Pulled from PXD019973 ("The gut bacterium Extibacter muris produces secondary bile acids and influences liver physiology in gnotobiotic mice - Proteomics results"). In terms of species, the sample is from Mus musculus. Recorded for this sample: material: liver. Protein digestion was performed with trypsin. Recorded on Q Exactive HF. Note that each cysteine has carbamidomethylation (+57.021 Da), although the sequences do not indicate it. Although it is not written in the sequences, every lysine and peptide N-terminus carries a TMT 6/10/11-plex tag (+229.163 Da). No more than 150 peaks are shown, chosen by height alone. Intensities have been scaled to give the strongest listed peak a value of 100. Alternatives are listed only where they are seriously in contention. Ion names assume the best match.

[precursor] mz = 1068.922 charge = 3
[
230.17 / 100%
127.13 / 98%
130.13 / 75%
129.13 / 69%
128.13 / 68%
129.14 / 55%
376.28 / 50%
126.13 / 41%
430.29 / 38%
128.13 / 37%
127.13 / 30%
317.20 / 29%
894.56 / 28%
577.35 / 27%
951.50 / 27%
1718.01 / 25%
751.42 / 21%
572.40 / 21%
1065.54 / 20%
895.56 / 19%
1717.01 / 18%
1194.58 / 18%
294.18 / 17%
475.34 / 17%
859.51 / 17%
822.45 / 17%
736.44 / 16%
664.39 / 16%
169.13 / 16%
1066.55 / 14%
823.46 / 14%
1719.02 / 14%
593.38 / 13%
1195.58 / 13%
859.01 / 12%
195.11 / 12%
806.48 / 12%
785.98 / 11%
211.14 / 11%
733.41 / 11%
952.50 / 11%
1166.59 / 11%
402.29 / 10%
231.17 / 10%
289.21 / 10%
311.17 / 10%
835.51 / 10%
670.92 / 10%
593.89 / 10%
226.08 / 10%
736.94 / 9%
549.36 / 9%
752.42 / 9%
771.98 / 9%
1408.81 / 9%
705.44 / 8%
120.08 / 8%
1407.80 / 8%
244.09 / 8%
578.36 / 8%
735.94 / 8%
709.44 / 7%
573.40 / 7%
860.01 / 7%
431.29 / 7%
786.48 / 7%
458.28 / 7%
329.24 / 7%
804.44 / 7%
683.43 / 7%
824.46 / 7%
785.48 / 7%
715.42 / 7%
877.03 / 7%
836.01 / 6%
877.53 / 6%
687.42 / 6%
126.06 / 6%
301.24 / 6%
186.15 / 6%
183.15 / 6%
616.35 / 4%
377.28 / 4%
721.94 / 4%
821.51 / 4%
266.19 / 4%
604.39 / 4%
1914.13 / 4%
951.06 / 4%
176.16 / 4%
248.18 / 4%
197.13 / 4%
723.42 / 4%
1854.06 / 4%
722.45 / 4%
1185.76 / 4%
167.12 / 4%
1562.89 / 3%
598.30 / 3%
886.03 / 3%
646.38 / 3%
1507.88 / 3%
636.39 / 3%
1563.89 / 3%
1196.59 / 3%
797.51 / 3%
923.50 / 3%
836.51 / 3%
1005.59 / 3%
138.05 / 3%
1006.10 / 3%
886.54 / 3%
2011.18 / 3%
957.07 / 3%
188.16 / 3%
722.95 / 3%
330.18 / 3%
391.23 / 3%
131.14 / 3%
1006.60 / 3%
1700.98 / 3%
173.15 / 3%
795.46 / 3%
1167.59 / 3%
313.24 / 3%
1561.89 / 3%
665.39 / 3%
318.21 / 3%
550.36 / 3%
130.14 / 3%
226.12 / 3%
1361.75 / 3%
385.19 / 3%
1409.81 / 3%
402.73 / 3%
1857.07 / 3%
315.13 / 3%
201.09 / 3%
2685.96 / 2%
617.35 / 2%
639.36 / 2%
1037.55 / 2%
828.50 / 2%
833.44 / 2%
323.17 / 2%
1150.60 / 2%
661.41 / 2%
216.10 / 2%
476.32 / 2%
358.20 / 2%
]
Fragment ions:
| m/z | ion |
|---|---|
| 376.28 | y(1) |
| 475.34 | y(2) |
| 572.40 | y(3) |
| 797.51 | y(5) |
| 894.56 | y(6) |
| 1407.80 | y(10) |
| 1717.01 | y(13) |
| 859.01 | y(13)++ |
| 957.07 | y(15)++ |
| 1005.59 | y(16)++ |
| 317.20 | b(1) |
| 430.29 | b(2) |
| 577.35 | b(3) |
| 664.39 | b(4) |
| 751.42 | b(5) |
| 822.45 | b(6) |
| 951.50 | b(7) |
| 1065.54 | b(8) |
| 1194.58 | b(9) |
| 683.43 | y(4)-NH3 |
| 646.38 | b(4)-H2O |
| 733.41 | b(5)-H2O |
| 804.44 | b(6)-H2O |
| 289.21 | a(1) |
| 402.29 | a(2) |
| 549.36 | a(3) |
| 636.39 | a(4) |
| 723.42 | a(5) |
| 923.50 | a(7) |
| 1037.55 | a(8) |
| 1166.59 | a(9) |
| 167.12 | internal PP-CO |
| 169.13 | internal PV-CO |
| 183.15 | internal PL-CO |
| 195.11 | internal PP |
| 197.13 | internal PV |
| 201.09 | internal AE |
| 211.14 | internal PL |
| 216.10 | internal EN-CO |
| 226.08 | internal EN-H2O |
| 226.12 | internal PQ |
| 244.09 | internal EN |
| 294.18 | internal PPV |
| 315.13 | internal AEN |
| 323.17 | internal PPQ |
| 391.23 | internal PPVP |
| 120.08 | immonium F |
| 230.17 | tag ion |
| 126.13 | tag reporter |
| 127.13 | tag reporter |
| 127.13 | tag reporter |
| 128.13 | tag reporter |
| 128.13 | tag reporter |
| 129.13 | tag reporter |
| 129.14 | tag reporter |
| 130.13 | tag reporter |
| 130.14 | tag reporter |
| 131.14 | tag reporter |
| 231.17 | tag ion isotope |
| 318.21 | b(1) isotope |
| 377.28 | y(1) isotope |
| 431.29 | b(2) isotope |
| 550.36 | a(3) isotope |
| 573.40 | y(3) isotope |
| 578.36 | b(3) isotope |
| 665.39 | b(4) isotope |
| 752.42 | b(5) isotope |
| 823.46 | b(6) isotope |
| 824.46 | b(6) 2nd isotope |
| 859.51 | y(13)++ isotope |
| 860.01 | y(13)++ 2nd isotope |
| 895.56 | y(6) isotope |
| 952.50 | b(7) isotope |
| 1006.10 | y(16)++ isotope |
| 1006.60 | y(16)++ 2nd isotope |
| 1066.55 | b(8) isotope |
| 1167.59 | a(9) isotope |
| 1195.58 | b(9) isotope |
| 1196.59 | b(9) 2nd isotope |
| 1408.81 | y(10) isotope |
| 1409.81 | y(10) 2nd isotope |
| 1718.01 | y(13) isotope |
| 1719.02 | y(13) 2nd isotope |
Top hit: SLFSSAENEPPVPLVGNWRPPQPVK as its M+1 isotope
ID confidence: 90%
PTMs: only the fixed ones; Formula: C142[13C]8H233N35[15N]2O40; Intensity explained: 80%; Bond coverage: 17 of 24; From protein: Carbonic anhydrase 3 (Ca3, P16015); Neutral mass: 3203.744 Da (M+1 peak)